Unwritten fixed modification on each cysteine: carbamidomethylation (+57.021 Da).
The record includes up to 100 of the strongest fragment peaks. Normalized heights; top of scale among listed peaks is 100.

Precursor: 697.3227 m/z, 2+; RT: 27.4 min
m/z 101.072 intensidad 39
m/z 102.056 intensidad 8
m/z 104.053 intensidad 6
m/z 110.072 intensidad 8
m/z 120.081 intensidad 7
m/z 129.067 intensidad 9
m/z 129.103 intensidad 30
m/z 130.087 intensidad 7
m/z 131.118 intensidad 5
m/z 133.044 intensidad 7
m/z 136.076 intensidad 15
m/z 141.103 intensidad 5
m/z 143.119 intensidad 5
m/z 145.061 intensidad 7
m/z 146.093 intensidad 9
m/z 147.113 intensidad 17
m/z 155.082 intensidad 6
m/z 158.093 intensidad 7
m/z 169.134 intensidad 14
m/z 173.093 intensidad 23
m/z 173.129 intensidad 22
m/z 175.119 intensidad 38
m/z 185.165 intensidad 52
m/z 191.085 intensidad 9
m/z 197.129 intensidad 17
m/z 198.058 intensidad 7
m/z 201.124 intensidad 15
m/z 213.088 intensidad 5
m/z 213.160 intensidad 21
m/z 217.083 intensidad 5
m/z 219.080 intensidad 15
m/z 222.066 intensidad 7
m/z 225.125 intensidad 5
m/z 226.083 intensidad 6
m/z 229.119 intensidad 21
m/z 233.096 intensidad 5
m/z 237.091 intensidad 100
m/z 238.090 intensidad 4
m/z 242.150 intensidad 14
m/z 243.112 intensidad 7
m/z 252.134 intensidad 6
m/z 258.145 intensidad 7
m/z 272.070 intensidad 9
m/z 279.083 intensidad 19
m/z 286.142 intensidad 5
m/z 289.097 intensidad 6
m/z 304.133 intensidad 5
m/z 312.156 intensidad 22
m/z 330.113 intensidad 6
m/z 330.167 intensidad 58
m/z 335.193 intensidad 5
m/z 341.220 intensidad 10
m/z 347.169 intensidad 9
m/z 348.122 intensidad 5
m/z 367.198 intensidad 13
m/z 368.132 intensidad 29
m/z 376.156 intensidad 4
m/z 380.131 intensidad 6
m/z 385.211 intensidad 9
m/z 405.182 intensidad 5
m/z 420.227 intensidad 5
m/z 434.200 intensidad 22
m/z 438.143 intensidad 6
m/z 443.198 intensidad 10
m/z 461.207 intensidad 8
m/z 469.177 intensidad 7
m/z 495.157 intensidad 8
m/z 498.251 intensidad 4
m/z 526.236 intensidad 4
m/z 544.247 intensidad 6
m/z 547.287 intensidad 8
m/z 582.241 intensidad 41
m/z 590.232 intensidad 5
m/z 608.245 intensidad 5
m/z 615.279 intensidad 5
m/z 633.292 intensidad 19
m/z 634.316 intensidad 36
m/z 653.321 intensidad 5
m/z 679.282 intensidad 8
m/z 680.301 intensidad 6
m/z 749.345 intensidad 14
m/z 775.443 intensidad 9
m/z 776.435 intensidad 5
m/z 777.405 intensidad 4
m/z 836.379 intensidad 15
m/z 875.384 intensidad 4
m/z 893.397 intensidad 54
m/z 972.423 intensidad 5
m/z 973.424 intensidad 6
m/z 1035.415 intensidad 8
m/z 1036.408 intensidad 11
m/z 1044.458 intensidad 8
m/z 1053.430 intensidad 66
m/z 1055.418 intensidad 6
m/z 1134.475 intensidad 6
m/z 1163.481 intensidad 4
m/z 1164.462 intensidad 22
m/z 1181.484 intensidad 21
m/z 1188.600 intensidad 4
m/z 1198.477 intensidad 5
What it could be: {"VLQCGSDSLSGDR": "99%"}
Modified residues: only the fixed ones | Chemical formula: C54H92N18O23S | Monoisotopic mass: 1392.6303 Da | Matched intensity: 38% | From protein: Histone deacetylase 1 (HDAC1, Q13547) | Residues: 258-270 | Protein's organism: Homo sapiens | Residues the ladder does not order: V1-L2, G11-D12
What each peak is:
101.072 imm(Q)
133.044 imm(C(cam))
158.093 y(1)-17
175.119 y(1)
185.165 a(2)
213.160 b(2)
258.145 internal-LSG
341.220 b(3)
347.169 y(3)
434.200 y(4)
547.287 y(5)
582.241 y(11)-18^2+
634.316 y(6)
749.345 y(7)
836.379 y(8)
875.384 y(9)-18
893.397 y(9)
1035.415 y(10)-18
1036.408 y(10)-17
1053.430 y(10)
1163.481 y(11)-18
1164.462 y(11)-17
1181.484 y(11)

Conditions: The biological material was derived from Homo sapiens. Experimental condition: material: liver tissue; method: LC-MS/MS, Q Exactive HF. Fragmentation method: HCD.